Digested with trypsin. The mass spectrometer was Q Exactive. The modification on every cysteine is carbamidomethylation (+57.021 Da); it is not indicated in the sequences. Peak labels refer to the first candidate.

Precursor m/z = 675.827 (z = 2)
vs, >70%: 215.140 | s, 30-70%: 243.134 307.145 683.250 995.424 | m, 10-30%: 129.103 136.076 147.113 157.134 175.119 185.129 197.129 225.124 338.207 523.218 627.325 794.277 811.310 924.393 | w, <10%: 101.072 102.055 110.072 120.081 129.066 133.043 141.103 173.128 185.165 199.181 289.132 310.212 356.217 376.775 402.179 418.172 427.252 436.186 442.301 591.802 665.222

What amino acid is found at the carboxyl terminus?
That is lysine (K).

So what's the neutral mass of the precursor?
M = (m/z − 1.00728) × 2 = 1349.639 Da.

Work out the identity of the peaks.
147.113  y1 +K
307.145  y2 +C
436.186  y3 +E
523.218  y4 +S
683.250  y5 +C
811.310  y6 +Q
924.393  y7 +L
995.424  y8 +A
243.134  b2 +EL
356.217  b3 +I
427.252  b4 +A
129.103  y1-H2O
289.132  y2-H2O
418.172  y3-H2O
794.277  y6-NH3
225.124  b2-H2O
338.207  b3-H2O
102.055  a1
215.140  a2
157.134  int(IA-CO)
185.129  int(IA)
402.179  int(LQC)
101.072  imm(Q)
133.043  imm(C(cam))

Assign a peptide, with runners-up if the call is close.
{"ELIALQCSECK": "very strong"}

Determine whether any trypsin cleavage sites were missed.
The peptide contains none.

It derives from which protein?
Large ribosomal subunit protein bL33 (rpmG, A0A0B7GYU0, Treponema phagedenis), residues 8 to 18.

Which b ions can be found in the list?
b2, b3 and b4.